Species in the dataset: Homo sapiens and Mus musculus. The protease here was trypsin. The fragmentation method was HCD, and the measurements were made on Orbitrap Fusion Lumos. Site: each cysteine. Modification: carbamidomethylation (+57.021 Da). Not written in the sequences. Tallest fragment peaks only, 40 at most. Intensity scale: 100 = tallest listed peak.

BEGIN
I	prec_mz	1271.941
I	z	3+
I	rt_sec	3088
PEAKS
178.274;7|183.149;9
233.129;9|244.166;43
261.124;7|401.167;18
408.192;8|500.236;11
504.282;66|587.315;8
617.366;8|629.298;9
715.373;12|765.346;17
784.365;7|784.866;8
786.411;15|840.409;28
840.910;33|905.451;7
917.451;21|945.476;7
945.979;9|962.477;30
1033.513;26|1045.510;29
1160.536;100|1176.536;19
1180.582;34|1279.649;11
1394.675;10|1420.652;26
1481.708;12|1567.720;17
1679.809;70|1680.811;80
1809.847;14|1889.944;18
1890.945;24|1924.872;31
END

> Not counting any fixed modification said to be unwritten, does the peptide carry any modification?
No, there is none to report.

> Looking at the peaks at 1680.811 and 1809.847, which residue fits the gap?
Gap 129.036: glutamate (E), residue mass 129.043.

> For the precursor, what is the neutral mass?
Evaluating 3 × (m/z − 1.00728) gives 3812.801 Da.

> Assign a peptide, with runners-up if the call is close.
- RITSEQAMQDPYFLEDPLPTSDVFAGCQIPYPK - 99%

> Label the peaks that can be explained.
233.129 = int. PY-CO | 244.166 = y2 | 261.124 = int. PY | 401.167 = int. PTSD | 408.192 = int. PYF | 500.236 = int. PTSDV | 504.282 = y4 | 587.315 = b5 | 617.366 = y5 | 629.298 = b11^2+ | 715.373 = b6 | 765.346 = int. PYFLED | 784.365 = b13^2+ | 784.866 = b13^2+ 13C | 786.411 = b7 | 840.409 = y15^2+ | 840.910 = b14^2+ | 905.451 = y7 | 917.451 = b8 | 945.476 = y17^2+ | 945.979 = y17^2+ 13C | 962.477 = y8 | 1033.513 = y9 | 1045.510 = b9 | 1160.536 = b10 | 1180.582 = y10 | 1279.649 = y11 | 1394.675 = y12 | 1420.652 = b12 | 1481.708 = y13 | 1567.720 = b13 | 1679.809 = y15 | 1680.811 = b14 | 1809.847 = b15 | 1889.944 = y17 | 1890.945 = y17 13C | 1924.872 = b16

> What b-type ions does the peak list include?
b5, b6, b7, b8, b9, b10, b11, b12, b13, b14, b15 and b16.

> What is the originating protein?
Cyclin-dependent kinase 8 (CDK8, P49336, Homo sapiens), residues 323 to 355 (shared; other genes: 1).

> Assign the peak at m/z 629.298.
m/z 629.298 is identified as b11^2+, representing the first 11 residues (RITSEQAMQDP), charge 2+.

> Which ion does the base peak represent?
Peak at m/z 1160.536, assigned b10: the first 10 residues (RITSEQAMQD), charge 1+.